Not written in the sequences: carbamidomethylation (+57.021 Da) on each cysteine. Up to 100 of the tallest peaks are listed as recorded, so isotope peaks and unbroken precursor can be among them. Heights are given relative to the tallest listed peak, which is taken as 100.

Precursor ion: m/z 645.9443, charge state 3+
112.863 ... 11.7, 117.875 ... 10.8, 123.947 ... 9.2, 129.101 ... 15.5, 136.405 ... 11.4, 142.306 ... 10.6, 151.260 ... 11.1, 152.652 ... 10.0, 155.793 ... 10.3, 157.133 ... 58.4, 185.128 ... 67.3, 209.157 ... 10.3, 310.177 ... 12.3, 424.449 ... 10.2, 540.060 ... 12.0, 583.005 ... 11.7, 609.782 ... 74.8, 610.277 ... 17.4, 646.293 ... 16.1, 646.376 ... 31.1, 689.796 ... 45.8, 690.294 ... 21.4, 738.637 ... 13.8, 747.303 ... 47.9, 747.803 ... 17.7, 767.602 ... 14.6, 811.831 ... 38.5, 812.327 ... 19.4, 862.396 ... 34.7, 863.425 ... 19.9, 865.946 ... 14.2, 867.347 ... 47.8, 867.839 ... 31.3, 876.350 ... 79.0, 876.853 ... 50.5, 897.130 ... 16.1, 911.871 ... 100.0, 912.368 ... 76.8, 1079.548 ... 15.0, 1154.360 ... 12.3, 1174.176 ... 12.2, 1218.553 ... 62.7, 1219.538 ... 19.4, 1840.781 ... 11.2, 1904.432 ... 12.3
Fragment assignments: 129.101 = y1-H2O; 157.133 = a2; 185.128 = b2; 310.177 = y2; 609.782 = y10++; 689.796 = y11++; 690.294 = y11++ M+1; 747.303 = y12++; 747.803 = y12++ M+1; 811.831 = y13++; 812.327 = y13++ M+1; 862.396 = y7; 867.347 = y14-H2O++; 876.350 = y14++; 876.853 = y14++ M+1; 911.871 = y15++; 912.368 = y15++ M+1; 1218.553 = y10
Top hit: IAEEDCPCVHNEATYK (near certain)
Modified residues: only the fixed ones
Error: -1.4 ppm
Matched intensity: 69%
Bond coverage: 8 of 15
Precursor neutral mass: 1934.811 Da

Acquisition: The sample was sourced from Homo sapiens. Ions fragmented via HCD.